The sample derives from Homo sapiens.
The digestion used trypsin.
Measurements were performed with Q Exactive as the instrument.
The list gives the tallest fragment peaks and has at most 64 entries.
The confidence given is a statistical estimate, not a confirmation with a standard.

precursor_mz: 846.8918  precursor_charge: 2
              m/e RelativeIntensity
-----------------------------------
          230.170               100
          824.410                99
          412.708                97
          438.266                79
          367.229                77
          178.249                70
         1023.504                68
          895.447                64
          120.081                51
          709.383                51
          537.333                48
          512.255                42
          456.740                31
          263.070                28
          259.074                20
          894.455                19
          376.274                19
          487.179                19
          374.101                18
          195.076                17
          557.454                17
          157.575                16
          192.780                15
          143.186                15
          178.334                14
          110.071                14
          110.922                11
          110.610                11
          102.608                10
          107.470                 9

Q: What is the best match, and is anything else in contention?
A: [+229.1629]-HAVGDDAQFEM[+15.9949]DI (confidence 0.99)

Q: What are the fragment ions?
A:
immonium H	110.07
immonium F	120.08
tag ion	230.17
int(M[+15.9949]D)	263.07
b1	367.23
b6++	412.71
b2	438.27
b8++	512.26
b3	537.33
b5	709.38
b6	824.41
b7	895.45
b8	1023.50

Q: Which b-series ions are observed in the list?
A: b1, b2, b3, b5, b6, b7 and b8.

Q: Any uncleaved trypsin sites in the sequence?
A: Zero.

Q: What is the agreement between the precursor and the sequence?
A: +1.6 ppm, based on a calculated m/z of 846.8905.